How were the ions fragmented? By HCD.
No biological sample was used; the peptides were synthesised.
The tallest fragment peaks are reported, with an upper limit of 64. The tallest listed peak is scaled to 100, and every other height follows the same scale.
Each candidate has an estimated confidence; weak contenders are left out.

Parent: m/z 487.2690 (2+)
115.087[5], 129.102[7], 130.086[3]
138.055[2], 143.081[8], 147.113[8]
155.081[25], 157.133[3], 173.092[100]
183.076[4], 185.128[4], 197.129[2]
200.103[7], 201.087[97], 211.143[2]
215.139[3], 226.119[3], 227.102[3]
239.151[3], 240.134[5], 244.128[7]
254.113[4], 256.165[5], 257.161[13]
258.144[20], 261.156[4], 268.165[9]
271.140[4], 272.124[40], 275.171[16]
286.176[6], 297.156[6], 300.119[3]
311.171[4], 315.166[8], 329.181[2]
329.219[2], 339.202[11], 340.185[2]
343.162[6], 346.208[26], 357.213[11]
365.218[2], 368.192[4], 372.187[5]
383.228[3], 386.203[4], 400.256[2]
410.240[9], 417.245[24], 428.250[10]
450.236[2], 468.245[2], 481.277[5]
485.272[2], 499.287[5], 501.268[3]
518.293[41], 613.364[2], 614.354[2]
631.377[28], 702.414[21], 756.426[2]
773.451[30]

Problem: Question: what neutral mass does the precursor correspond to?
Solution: By the relation M = (m/z − 1.00728) × 2, M is 972.523 Da.

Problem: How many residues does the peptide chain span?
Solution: 10 residues in total.

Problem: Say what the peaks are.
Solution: 147.113: y1 +K, 275.171: y2 +Q, 346.208: y3 +A, 417.245: y4 +A, 518.293: y5 +T, 631.377: y6 +L, 702.414: y7 +A, 773.451: y8 +A, 201.087: b2 +AE, 272.124: b3 +A, 343.162: b4 +A, 129.102: y1-H2O, 130.086: y1-NH3, 257.161: y2-H2O, 258.144: y2-NH3, 329.181: y3-NH3, 501.268: y5-NH3, 613.364: y6-H2O, 614.354: y6-NH3, 756.426: y8-NH3, 183.076: b2-H2O, 254.113: b3-H2O, 173.092: a2, 244.128: a3, 315.166: a4, 115.087: int. AA-CO, 143.081: int. AA, 157.133: int. AL-CO, 185.128: int. AL, 197.129: int. LT-H2O, 200.103: int. AQ, 215.139: int. LT, 256.165: int. AAL, 268.165: int. ALT-H2O, 271.140: int. AAQ, 286.176: int. ALT, 357.213: int. AALT, 372.187: int. TAAQ

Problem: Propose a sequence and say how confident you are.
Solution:
1. AEAALTAAQK | 99%

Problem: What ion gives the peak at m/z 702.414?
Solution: The peak at m/z 702.414 comes from y7, that is, the last 7 residues (ALTAAQK), charge 1+.

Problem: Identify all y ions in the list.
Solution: y1, y2, y3, y4, y5, y6, y7 and y8.

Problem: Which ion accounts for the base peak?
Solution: mz=173.092; ion=a2; description=the first 2 residues (AE), charge 1+, minus CO

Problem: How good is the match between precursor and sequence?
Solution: The deviation from the calculated m/z of 487.2693 is -0.6 ppm.